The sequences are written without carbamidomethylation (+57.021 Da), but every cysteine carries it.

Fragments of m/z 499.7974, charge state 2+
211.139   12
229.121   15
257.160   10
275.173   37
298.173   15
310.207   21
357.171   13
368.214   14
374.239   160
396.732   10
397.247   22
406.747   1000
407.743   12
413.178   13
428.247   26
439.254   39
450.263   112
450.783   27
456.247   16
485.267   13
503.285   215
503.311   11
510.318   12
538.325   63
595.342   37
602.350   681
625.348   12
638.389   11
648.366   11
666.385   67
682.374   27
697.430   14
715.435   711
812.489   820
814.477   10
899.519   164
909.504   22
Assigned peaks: 275.173 y3 +GAK, 374.239 y4 +V, 503.285 y5 +E, 602.350 y6 +V, 715.435 y7 +L, 812.489 y8 +P, 406.747 y8^2+, 899.519 y9 +S, 450.263 y9^2+, 397.247 b4, 257.160 y3-H2O, 485.267 y5-H2O, 697.430 y7-H2O, 298.173 int. SPL, 439.254 int. PLVE, 538.325 int. PLVEV, 595.342 int. PLVEVG
Candidate peptides: {"VSPLVEVGAK": "firm"}
Molecular formula: C45H79N11O14 | Error: -0.5 ppm | Matched intensity: 92% | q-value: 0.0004 | Protein's organism: Pichia kluyveri | Measured neutral mass: 997.580 Da | Residues the ladder does not order: G8-K10

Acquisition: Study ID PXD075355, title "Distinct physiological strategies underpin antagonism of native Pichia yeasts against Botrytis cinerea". The study covers Pichia kudriavzevii and Pichia kluyveri. Sample details: material: cells from culture; treatment: mono-culture. Protein cleavage by trypsin. The instrument used was timsTOF Pro.